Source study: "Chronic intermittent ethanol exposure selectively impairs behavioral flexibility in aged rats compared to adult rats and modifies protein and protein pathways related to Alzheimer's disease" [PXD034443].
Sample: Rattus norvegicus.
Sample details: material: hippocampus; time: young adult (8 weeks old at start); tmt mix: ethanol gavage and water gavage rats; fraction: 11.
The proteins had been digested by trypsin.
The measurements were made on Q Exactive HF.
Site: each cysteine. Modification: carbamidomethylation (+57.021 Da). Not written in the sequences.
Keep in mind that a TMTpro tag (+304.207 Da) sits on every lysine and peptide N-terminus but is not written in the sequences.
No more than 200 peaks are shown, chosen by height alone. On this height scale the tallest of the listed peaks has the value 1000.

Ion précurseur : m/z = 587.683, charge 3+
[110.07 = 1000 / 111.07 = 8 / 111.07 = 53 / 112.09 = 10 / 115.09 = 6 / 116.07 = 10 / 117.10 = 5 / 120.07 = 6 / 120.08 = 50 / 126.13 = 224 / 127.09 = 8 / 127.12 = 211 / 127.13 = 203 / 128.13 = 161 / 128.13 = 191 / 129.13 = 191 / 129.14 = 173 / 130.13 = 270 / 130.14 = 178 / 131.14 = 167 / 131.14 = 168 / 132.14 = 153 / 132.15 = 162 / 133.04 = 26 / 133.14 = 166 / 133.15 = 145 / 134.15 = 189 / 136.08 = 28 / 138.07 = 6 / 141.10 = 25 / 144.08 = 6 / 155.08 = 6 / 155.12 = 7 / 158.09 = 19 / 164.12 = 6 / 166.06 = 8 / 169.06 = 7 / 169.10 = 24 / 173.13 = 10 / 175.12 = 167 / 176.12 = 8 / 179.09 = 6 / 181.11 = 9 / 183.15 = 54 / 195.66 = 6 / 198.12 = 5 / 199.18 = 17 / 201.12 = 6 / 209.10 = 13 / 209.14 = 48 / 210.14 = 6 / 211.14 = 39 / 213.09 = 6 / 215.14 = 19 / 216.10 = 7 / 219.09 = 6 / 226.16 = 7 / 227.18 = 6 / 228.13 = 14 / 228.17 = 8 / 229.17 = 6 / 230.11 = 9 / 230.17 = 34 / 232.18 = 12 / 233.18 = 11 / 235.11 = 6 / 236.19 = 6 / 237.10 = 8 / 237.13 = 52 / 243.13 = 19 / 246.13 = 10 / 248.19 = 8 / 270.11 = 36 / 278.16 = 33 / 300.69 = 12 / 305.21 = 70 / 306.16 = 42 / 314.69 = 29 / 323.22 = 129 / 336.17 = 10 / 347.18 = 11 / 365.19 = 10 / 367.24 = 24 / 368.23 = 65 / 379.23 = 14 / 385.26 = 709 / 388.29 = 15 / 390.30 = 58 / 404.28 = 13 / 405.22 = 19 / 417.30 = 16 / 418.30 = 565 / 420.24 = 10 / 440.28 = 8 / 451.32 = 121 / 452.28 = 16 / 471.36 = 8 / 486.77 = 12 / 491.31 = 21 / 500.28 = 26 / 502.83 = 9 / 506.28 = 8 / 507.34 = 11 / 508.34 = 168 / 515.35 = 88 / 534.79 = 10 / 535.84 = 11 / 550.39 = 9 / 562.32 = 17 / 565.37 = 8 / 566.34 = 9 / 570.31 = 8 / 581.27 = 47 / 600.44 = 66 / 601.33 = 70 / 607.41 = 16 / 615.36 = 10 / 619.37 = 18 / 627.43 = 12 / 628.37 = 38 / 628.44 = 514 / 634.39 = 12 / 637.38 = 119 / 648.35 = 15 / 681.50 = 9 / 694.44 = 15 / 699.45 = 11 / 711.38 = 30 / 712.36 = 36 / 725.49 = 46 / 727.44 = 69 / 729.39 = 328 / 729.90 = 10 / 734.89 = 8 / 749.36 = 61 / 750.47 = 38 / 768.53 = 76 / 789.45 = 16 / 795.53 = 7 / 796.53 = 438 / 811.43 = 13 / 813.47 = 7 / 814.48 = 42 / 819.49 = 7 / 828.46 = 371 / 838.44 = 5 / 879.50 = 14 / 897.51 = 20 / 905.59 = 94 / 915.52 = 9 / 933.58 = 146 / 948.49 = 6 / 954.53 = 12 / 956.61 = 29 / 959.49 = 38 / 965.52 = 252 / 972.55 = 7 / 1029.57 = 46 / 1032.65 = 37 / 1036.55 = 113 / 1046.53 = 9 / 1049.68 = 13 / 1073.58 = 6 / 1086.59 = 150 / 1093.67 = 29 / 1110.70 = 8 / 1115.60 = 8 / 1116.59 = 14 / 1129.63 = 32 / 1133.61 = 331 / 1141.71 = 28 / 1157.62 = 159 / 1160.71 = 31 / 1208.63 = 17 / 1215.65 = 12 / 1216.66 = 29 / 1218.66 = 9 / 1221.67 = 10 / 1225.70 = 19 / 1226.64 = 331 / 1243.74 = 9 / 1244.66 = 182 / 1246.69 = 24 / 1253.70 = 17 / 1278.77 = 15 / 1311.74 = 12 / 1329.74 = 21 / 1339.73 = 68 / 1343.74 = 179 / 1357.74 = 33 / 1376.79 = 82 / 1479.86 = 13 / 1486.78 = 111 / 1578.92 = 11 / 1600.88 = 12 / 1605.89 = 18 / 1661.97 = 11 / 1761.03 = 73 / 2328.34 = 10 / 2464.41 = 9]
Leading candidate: LPLPAHVQTDPLR, 0.99
PTMs: only the fixed ones
Theoretical neutral mass: 1760.0269 Da
Cleavages seen: 11 of 12
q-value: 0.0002
Protein: TLC domain-containing protein 1 (Tlcd1, Q5U2T1)
Location: 29-41
Organism: Rattus norvegicus
Neutral mass: 1760.027 Da
Order not shown by the fragments: P11-L12
Fragment annotation: 110.07 = imm H, 111.07 = imm H isotope, 112.09 = imm R-NH3, 126.13 = reporter, 127.12 = reporter, 127.13 = reporter, 128.13 = reporter, 128.13 = reporter, 129.13 = reporter, 129.14 = reporter, 130.13 = reporter, 130.14 = reporter, 131.14 = reporter, 131.14 = reporter, 132.14 = reporter, 132.15 = reporter, 133.14 = reporter, 133.15 = reporter, 134.15 = reporter, 141.10 = internal PA-CO, 158.09 = y1-NH3, 169.10 = internal PA, 175.12 = y1, 176.12 = y1 isotope, 181.11 = internal AH-CO, 183.15 = internal PL-CO, 209.10 = internal AH, 209.14 = internal HV-CO, 210.14 = internal HV-CO isotope, 211.14 = internal PL, 213.09 = internal DP, 228.13 = internal VQ, 230.11 = internal QT, 237.13 = internal HV, 305.21 = tag ion, 306.16 = internal PAH, 365.19 = internal HVQ, 367.24 = y3-H2O, 368.23 = y3-NH3, 379.23 = internal PLPA, 385.26 = y3, 390.30 = a1, 405.22 = internal PAHV, 418.30 = b1, 500.28 = y4, 515.35 = b2, 600.44 = a3, 601.33 = y5, 615.36 = internal PLPAHV, 628.44 = b3, 711.38 = y6-H2O, 712.36 = y6-NH3, 725.49 = b4, 729.39 = y6, 768.53 = a5, 796.53 = b5, 811.43 = y7-NH3, 828.46 = y7, 905.59 = a6, 933.58 = b6, 948.49 = y8-NH3, 965.52 = y8, 1032.65 = b7, 1036.55 = y9, 1115.60 = y10-H2O, 1116.59 = y10-NH3, 1133.61 = y10, 1160.71 = b8, 1243.74 = b9-H2O, 1246.69 = y11, 1343.74 = y12, 1376.79 = b10, 1761.03 = p